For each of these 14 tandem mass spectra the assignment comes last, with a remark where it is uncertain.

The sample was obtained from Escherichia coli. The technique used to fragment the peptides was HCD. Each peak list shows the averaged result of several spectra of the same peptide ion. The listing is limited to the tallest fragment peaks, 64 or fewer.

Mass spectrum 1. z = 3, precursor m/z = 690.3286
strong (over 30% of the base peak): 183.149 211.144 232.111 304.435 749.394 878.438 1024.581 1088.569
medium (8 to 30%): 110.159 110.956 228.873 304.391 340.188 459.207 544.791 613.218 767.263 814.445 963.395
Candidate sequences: {"C(cam)VDTSM(ox)GLTPLEGLVM(ox)GTR": "60%"}
Peaks accounted for: 183.149: internal PL-CO, 211.144: internal PL, 232.111: a2, 340.188: internal PLE, 544.791: y10²⁺, 749.394: y7, 767.263: b7, 814.445: y8-CH4SO, 878.438: y8, 963.395: b9-H2O, 1024.581: y10-CH4SO, 1088.569: y10

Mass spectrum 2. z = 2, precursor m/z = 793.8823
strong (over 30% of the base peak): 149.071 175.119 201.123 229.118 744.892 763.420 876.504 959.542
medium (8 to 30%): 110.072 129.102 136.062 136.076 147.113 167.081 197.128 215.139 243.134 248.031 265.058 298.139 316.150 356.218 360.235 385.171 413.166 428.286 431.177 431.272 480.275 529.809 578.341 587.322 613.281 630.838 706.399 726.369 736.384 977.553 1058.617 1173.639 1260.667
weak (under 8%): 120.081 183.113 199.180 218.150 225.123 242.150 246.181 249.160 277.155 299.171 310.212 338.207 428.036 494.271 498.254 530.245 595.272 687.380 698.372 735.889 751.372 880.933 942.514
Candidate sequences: {"DLSDVT(ph)LGQFAGKR": "99%"}
PTMs: phosphorylation on T6 | Elemental formula: C65H108N19O25P
Peaks accounted for: 120.081: imm F, 175.119: y1, 201.123: a2, 229.118: b2, 298.139: b3-H2O, 299.171: internal LGQ, 316.150: b3, 360.235: y3, 413.166: b4-H2O, 431.177: b4, 431.272: y4, 480.275: y9-H3PO4²⁺, 529.809: y10-H3PO4²⁺, 530.245: b5, 578.341: y5, 587.322: y11-H3PO4²⁺, 613.281: b6-H3PO4, 630.838: y12-H3PO4²⁺, 687.380: y13-H3PO4²⁺, 706.399: y6, 726.369: b7-H3PO4, 744.892: precursor-H3PO4²⁺, 763.420: y7, 876.504: y8, 959.542: y9-H3PO4, 1058.617: y10-H3PO4, 1173.639: y11-H3PO4, 1260.667: y12-H3PO4

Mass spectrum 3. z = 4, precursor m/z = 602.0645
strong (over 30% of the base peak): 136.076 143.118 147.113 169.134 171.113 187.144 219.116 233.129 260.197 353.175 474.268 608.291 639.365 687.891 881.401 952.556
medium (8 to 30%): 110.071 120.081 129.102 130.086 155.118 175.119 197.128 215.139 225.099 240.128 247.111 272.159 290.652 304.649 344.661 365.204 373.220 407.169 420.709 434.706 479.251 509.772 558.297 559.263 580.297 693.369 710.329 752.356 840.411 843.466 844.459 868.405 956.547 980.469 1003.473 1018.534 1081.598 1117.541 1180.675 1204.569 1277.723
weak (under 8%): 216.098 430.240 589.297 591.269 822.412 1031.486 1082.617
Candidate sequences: {"ARHNEPYYPPVEPARPVGDLK": "99%"}
PTMs: none | Elemental formula: C109H165N31O31
Peaks accounted for: 110.071: imm H, 129.102: y1-H2O, 130.086: y1-NH3, 136.076: imm Y, 147.113: y1, 169.134: internal PV-CO, 197.128: internal PV, 240.128: b4²⁺, 260.197: y2, 304.649: b5²⁺, 344.661: b6-NH3²⁺, 353.175: b6²⁺, 365.204: b3, 434.706: b7²⁺, 479.251: b4, 580.297: a5, 591.269: b5-NH3, 608.291: b5, 639.365: y12²⁺, 687.891: y13²⁺, 840.411: a7, 868.405: b7, 952.556: y9, 1081.598: y10, 1082.617: y10 isotope, 1180.675: y11, 1277.723: y12

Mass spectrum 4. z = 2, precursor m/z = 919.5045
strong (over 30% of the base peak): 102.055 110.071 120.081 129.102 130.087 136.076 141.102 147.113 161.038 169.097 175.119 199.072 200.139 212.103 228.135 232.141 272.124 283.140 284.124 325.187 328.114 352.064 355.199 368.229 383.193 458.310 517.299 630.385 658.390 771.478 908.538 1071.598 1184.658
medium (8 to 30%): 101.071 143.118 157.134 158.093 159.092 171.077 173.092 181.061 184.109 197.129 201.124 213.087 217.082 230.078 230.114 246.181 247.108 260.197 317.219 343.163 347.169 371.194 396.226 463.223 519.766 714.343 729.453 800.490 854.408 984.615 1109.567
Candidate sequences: {"APNLGSNAEALAVIAEAVK": "99%"}
PTMs: none | Elemental formula: C80H136N22O27
Peaks accounted for: 102.055: imm E, 129.102: y1-H2O, 130.087: y1-NH3, 141.102: a2, 147.113: y1, 169.097: b2, 246.181: y2, 272.124: internal AEA, 283.140: b3, 317.219: y3, 325.187: internal PNL, 368.229: a4, 371.194: internal AEAV, 396.226: b4, 517.299: y5, 630.385: y6, 729.453: y7, 800.490: y8, 854.408: b9, 984.615: y10, 1109.567: b12

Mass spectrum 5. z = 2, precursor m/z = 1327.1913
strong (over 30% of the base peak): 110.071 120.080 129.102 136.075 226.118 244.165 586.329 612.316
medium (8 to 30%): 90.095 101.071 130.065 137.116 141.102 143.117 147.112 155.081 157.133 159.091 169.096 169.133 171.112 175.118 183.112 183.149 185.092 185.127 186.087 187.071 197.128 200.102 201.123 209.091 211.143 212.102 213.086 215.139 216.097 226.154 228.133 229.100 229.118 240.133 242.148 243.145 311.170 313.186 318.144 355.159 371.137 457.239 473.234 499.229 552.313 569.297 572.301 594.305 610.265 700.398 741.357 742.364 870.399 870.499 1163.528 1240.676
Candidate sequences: {"C(pyrocam)INKLEEITSGDLIVDGLKVNDPK": "90%"}
PTMs: cyclised carbamidomethylation on C1
Peaks accounted for: 129.102: y1-H2O, 147.112: y1, 226.154: y2-H2O, 229.100: a2, 244.165: y2, 371.137: b3, 473.234: y4, 499.229: b4, 572.301: y5, 594.305: b5-H2O, 612.316: b5, 700.398: y6, 741.357: b6, 870.399: b7, 870.499: y8

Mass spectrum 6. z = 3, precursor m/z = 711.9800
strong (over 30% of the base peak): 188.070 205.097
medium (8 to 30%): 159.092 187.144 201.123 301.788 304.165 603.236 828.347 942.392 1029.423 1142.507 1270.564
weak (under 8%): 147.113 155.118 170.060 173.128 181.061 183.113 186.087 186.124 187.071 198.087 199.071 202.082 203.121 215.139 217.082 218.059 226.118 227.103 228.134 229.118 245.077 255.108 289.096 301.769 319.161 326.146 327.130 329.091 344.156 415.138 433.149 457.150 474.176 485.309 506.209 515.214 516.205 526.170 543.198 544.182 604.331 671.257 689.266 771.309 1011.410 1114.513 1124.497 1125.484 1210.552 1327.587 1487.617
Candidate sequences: {"DEDRSPQNSIQGC(cam)QSQVW": "99%"}
PTMs: carbamidomethylation on C13 | Elemental formula: C86H132N28O34S
Peaks accounted for: 159.092: imm W, 205.097: y1, 217.082: a2, 245.077: b2, 304.165: y2, 326.146: internal QSQ-H2O, 344.156: internal QSQ, 433.149: internal GC(cam)QS, 474.176: internal QGC(cam)Q, 506.209: b9-H2O²⁺, 515.214: b9²⁺, 516.205: b4, 603.236: b5, 828.347: b7, 942.392: b8, 1011.410: b9-H2O, 1029.423: b9, 1114.513: a10, 1124.497: b10-H2O, 1125.484: b10-NH3, 1142.507: b10, 1270.564: b11, 1327.587: b12, 1487.617: b13

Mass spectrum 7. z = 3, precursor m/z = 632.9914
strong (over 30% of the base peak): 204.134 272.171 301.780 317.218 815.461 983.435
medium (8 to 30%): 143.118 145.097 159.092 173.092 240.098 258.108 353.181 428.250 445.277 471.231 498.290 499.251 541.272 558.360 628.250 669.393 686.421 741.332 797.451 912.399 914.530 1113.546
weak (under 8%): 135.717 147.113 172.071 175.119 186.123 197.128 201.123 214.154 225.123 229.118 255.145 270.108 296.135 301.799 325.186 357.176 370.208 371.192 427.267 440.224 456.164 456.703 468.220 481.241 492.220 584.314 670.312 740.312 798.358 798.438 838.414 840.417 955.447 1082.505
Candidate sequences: {"ATSAHC(cam)IGNAVEQIQLGK": "99%"}
PTMs: carbamidomethylation on C6 | Elemental formula: C79H133N25O27S
Peaks accounted for: 145.097: a2, 147.113: y1, 172.071: internal GN, 173.092: b2, 186.123: y2-H2O, 201.123: internal VE-CO, 204.134: y2, 229.118: internal VE, 240.098: internal EQ-H2O, 258.108: internal EQ, 296.135: internal SAH, 317.218: y3, 353.181: internal EQI-H2O, 357.176: internal VEQ, 370.208: internal QIQ, 371.192: internal EQI, 427.267: y4-H2O, 428.250: y4-NH3, 440.224: a5, 445.277: y4, 456.164: internal SAHC(cam), 456.703: b9²⁺, 468.220: b5, 492.220: b10²⁺, 499.251: internal EQIQ, 558.360: y5, 628.250: b6, 669.393: y6-NH3, 670.312: b13²⁺, 686.421: y6, 741.332: b7, 797.451: y7-H2O, 798.358: b8, 798.438: y7-NH3, 815.461: y7, 838.414: b16-H2O²⁺, 912.399: b9, 914.530: y8, 955.447: a10, 983.435: b10, 1082.505: b11

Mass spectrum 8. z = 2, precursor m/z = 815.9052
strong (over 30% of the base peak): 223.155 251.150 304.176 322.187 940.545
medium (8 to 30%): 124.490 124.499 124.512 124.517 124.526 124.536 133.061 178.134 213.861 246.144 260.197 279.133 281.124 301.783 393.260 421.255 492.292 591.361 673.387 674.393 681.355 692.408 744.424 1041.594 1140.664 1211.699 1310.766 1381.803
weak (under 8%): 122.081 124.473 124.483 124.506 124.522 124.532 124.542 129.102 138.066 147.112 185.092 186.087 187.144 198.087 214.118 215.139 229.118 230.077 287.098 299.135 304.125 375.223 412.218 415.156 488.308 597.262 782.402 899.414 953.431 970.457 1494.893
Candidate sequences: {"DGGGQSLNGLAVNTTLN": "90%"}
PTMs: none | Elemental formula: C66H111N21O27
Peaks accounted for: 133.061: y1, 229.118: y2-NH3, 230.077: b3, 246.144: y2, 287.098: b4, 415.156: b5, 597.262: b7-H2O, 899.414: b10, 953.431: b11-NH3, 970.457: b11

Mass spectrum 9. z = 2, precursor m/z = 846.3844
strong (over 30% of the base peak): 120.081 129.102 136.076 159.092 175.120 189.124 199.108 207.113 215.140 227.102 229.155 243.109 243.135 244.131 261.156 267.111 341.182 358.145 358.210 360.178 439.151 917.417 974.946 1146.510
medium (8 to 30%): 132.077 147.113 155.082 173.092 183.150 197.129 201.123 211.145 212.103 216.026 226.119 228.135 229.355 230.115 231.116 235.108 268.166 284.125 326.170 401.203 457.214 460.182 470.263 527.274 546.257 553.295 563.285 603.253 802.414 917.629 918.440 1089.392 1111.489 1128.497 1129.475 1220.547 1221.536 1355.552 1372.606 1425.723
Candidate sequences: {"ATIDGLENMNSPEMVA": "90%"}
PTMs: none | Elemental formula: C69H114N18O27S2
Peaks accounted for: 155.082: b2-H2O, 173.092: b2, 189.124: y2, 268.166: b3-H2O, 401.203: b4, 546.257: y5, 553.295: b6-H2O, 1128.497: b11-H2O, 1129.475: b11-NH3, 1146.510: b11, 1372.606: b13

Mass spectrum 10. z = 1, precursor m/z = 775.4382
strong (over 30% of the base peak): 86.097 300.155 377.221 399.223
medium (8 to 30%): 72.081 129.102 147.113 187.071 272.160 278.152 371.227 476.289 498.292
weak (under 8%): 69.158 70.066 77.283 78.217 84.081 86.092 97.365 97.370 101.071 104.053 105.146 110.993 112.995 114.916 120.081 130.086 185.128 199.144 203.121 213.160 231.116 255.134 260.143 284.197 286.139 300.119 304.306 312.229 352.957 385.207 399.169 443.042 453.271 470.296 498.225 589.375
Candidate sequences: {"DALVVMK": "99%"}
PTMs: none | Elemental formula: C34H62N8O10S
Peaks accounted for: 72.081: imm V, 84.081: imm K-NH3, 86.097: imm L/I, 104.053: imm M, 129.102: y1-H2O, 147.113: y1, 185.128: internal AL, 187.071: b2, 199.144: internal VV, 203.121: internal VM-CO, 213.160: internal LV, 231.116: internal VM, 260.143: y2-H2O, 272.160: a3, 278.152: y2, 284.197: internal ALV, 300.155: b3, 312.229: internal LVV, 371.227: a4, 377.221: y3, 399.223: b4, 470.296: a5, 476.289: y4, 498.292: b5, 589.375: y5

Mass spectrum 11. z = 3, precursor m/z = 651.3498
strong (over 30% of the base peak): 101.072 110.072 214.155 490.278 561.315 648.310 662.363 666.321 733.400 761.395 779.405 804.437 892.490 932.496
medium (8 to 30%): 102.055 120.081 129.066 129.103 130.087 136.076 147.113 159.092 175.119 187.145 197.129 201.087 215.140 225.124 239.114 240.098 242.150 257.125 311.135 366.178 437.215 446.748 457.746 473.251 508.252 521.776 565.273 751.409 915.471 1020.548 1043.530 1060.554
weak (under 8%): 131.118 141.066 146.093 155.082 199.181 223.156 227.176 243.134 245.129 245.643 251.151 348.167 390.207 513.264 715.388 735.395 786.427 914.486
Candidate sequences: {"DLHAAGTLLQQAATAPFAR": "99%"}
PTMs: none | Elemental formula: C86H138N26O26
Peaks accounted for: 101.072: imm Q, 110.072: imm H, 120.081: imm F, 129.066: internal AG, 175.119: y1, 187.145: internal TL-CO, 197.129: internal TL-H2O, 199.181: internal LL-CO, 214.155: internal LQ-CO, 215.140: internal TL, 223.156: internal LH-CO, 227.176: internal LL, 242.150: internal LQ, 245.129: internal PF, 245.643: y4²⁺, 251.151: internal LH, 257.125: internal QQ, 348.167: b3-H2O, 366.178: b3, 390.207: b8²⁺, 437.215: b4, 446.748: b9²⁺, 457.746: y9-H2O²⁺, 473.251: y4-NH3, 490.278: y4, 508.252: b5, 521.776: y10-H2O²⁺, 561.315: y5, 565.273: b6, 648.310: b7-H2O, 662.363: y6, 666.321: b7, 715.388: y7-H2O, 733.400: y7, 751.409: a8, 761.395: b8-H2O, 779.405: b8, 786.427: y8-H2O, 804.437: y8, 892.490: b9, 914.486: y9-H2O, 915.471: y9-NH3, 932.496: y9, 1020.548: b10, 1043.530: y10-NH3, 1060.554: y10

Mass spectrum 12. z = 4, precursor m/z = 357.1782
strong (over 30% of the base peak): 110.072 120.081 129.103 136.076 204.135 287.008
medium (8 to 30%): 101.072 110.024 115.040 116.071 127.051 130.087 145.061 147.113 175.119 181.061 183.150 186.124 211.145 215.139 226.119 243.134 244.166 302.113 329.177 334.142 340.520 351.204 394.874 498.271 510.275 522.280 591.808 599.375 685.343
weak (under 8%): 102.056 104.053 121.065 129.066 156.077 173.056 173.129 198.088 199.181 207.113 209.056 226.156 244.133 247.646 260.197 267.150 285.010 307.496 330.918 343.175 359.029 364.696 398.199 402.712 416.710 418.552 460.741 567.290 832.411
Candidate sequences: {"DGAYVREHFFGK": "99%"}
PTMs: none | Elemental formula: C66H92N18O18
Peaks accounted for: 101.072: internal GA-CO, 102.056: imm E, 110.072: imm H, 120.081: imm F, 129.066: internal GA, 129.103: y1-H2O, 130.087: y1-NH3, 136.076: imm Y, 145.061: a2, 147.113: y1, 173.056: b2, 186.124: y2-H2O, 204.135: y2, 307.496: y7³⁺, 340.520: y8³⁺, 351.204: y3, 394.874: y9³⁺, 418.552: y10³⁺, 460.741: y7²⁺, 498.271: y4, 510.275: y8²⁺, 522.280: internal VREH, 591.808: y9²⁺

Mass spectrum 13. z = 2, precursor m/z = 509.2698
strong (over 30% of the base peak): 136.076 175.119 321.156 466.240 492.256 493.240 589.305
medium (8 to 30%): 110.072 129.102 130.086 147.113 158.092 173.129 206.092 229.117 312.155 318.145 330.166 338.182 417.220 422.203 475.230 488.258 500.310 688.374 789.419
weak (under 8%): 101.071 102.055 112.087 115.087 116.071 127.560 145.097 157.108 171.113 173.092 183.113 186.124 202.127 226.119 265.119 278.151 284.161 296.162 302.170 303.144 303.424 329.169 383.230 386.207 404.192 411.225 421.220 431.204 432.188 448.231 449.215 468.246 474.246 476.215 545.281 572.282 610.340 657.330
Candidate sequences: {"DLTVTAGANR": "99%"}
PTMs: none | Elemental formula: C41H72N14O16
Peaks accounted for: 112.087: imm R-NH3, 157.108: y1-H2O, 158.092: y1-NH3, 175.119: y1, 229.117: b2, 302.170: a3, 312.155: b3-H2O, 330.166: b3, 386.207: y8-H2O²⁺, 411.225: b4-H2O, 417.220: y4, 488.258: y5, 572.282: y6-NH3, 589.305: y6, 688.374: y7, 789.419: y8

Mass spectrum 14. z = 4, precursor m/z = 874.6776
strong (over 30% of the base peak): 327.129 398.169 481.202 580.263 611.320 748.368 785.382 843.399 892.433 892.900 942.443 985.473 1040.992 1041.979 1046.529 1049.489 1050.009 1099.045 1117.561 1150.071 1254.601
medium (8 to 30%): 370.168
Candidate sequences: {"ASGATWNIPDNATVQSVVDDLSHAGQIHFTSTR": "90%"}
PTMs: none | Elemental formula: C150H231N45O52
Peaks accounted for: 327.129: internal PDN, 370.168: b5-H2O, 398.169: internal PDNA, 611.320: y5, 748.368: y6, 785.382: y14²⁺, 892.433: y16²⁺, 985.473: y18²⁺, 1040.992: y19-NH3²⁺, 1046.529: y9, 1049.489: y19²⁺, 1099.045: y20²⁺, 1117.561: y10, 1254.601: y11